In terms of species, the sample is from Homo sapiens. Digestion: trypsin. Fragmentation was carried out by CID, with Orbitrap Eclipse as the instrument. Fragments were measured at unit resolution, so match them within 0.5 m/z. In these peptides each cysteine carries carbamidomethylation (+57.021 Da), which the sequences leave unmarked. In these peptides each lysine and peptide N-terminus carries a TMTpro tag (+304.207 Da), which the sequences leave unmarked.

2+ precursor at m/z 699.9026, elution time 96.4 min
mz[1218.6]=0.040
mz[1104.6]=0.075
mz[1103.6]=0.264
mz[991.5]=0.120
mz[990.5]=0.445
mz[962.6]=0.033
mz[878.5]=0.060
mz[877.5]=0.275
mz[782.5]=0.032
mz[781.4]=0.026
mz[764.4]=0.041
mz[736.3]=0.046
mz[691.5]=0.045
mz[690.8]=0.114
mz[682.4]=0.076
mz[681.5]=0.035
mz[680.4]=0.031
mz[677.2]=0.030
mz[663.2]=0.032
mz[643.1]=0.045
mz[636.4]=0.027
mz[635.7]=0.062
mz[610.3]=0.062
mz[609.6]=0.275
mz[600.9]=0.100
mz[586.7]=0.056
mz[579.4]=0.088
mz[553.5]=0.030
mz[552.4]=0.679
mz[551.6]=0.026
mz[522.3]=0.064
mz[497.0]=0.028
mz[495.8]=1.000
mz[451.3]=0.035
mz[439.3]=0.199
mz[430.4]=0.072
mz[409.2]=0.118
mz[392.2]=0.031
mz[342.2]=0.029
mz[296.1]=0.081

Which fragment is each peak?
296.1: y(2), 392.2: y(3)-NH3, 409.2: y(3), 522.3: y(4), 663.2: b(3), 690.8: precursor-H2O²⁺, 764.4: b(4), 877.5: b(5), 878.5: b(5) M+1, 962.6: a(6), 990.5: b(6), 991.5: b(6) M+1, 1103.6: b(7), 1104.6: b(7) M+1

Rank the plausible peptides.
MINTLILNY
ID confidence: firm
Alternative assignments: n/a

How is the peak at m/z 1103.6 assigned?
The ion b(7) gives the peak at m/z 1103.6; it corresponds to the first 7 residues (MINTLIL), charge 1+.

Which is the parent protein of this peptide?
Aryl-hydrocarbon-interacting protein-like 1 (AIPL1, Q9NZN9), residues 228 to 236.

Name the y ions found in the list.
y2, y3 and y4.